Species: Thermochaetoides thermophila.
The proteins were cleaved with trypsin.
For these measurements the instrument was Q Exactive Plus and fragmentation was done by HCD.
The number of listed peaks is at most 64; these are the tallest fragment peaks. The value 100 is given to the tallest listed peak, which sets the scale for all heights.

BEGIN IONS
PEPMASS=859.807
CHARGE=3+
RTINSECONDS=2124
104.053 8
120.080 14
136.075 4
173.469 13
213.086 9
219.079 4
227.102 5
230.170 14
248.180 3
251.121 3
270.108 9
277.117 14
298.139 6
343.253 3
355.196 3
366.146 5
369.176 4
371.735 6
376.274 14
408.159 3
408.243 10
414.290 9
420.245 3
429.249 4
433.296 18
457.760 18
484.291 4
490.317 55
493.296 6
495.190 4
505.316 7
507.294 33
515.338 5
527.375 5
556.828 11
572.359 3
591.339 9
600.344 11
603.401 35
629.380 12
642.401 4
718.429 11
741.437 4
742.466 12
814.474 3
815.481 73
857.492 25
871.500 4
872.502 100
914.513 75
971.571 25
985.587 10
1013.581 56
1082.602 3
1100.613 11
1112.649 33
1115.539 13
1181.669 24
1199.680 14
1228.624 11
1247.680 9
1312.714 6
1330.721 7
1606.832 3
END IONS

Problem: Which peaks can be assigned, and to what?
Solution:
y1 +K(tmt)	376.27
y2 +G	433.30
y3 +G	490.32
y4 +L	603.40
y5 +D	718.43
y6 +P	815.48
y6++	408.24
y7 +G	872.50
y8 +V	971.57
y9 +E	1100.61
y10 +F	1247.68
b1 +(tmt)-L	343.25
b2 +A	414.29
b3 +T	515.34
b4 +G	572.36
b5 +G	629.38
b6 +L	742.47
b7 +D	857.49
b8 +G	914.51
b9 +V	1013.58
b10 +V	1112.65
b11 +S	1199.68
b12 +M	1330.72
b14 +FE	1606.83
y9-H2O	1082.60
b11-H2O	1181.67
b12-H2O	1312.71
a9	985.59
int(PD)	213.09
int(SM)	219.08
int(GPD)	270.11
int(FE)	277.12
int(SMF)	366.15
int(VGPD)	369.18
int(MFE)	408.16
int(SMFE)	495.19
M immonium	104.05
F immonium	120.08
intact tag	230.17

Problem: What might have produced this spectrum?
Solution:
- (tmt)-LATGGLDGVVSMFEVGPDLGGK(tmt) 0.99

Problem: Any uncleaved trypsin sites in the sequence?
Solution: No site was missed.

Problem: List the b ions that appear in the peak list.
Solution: b1, b2, b3, b4, b5, b6, b7, b8, b9, b10, b11, b12 and b14.

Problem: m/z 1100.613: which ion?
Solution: m/z 1100.613 = y9; the last 9 residues (EVGPDLGGK), charge 1+.

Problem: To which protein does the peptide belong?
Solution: Putative dynein intermediate chain protein (CTHT_0056990, G0SCF1, Chaetomium thermophilum), residues 657 to 678.